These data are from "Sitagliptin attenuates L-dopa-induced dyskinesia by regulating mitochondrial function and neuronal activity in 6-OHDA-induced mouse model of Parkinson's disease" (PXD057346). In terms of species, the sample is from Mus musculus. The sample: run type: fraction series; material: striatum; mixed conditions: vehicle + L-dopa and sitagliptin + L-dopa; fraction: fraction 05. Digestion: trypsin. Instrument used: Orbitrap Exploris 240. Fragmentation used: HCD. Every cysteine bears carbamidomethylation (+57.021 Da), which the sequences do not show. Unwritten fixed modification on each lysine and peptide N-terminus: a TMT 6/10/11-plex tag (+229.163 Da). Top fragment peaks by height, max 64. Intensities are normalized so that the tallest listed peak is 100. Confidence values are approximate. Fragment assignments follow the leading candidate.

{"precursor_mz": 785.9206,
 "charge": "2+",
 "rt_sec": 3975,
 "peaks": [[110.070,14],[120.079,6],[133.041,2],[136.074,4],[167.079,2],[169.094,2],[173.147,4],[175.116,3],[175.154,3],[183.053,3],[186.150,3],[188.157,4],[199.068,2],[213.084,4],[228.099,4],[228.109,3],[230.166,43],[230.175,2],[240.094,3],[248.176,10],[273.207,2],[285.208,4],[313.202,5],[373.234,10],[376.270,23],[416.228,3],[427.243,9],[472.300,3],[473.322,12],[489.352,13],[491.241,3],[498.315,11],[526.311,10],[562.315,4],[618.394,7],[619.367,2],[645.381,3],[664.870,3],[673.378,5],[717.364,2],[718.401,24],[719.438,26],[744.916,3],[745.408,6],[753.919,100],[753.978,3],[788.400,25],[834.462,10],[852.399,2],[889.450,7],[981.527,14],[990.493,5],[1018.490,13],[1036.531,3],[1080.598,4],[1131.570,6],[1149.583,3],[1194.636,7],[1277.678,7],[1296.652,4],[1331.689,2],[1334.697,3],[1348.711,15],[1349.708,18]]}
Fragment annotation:
| m/z | ion |
|---|---|
| 120.079 | imm(F) |
| 230.166 | intact tag |
| 376.270 | y(1) |
| 427.243 | b(2)-CH4SO |
| 489.352 | y(2) |
| 491.241 | b(2) |
| 526.311 | b(3)-CH4SO |
| 562.315 | a(3) |
| 618.394 | y(3) |
| 673.378 | b(4)-CH4SO |
| 719.438 | y(4) |
| 753.919 | parent-CH4SO++ |
| 788.400 | b(5)-CH4SO |
| 834.462 | y(5) |
| 852.399 | b(5) |
| 889.450 | b(6)-CH4SO |
| 981.527 | y(6) |
| 1018.490 | b(7)-CH4SO |
| 1080.598 | y(7) |
| 1131.570 | b(8)-CH4SO |
| 1194.636 | y(8) |
Call: M(+15.99)NVFDTELK
P(correct): 99%
Molecular formula: C64[13C]8H117N13[15N]2O21S
Error: -13.5 ppm
Bond coverage: 8 of 8
Species: Mus musculus
Order not shown by the fragments: none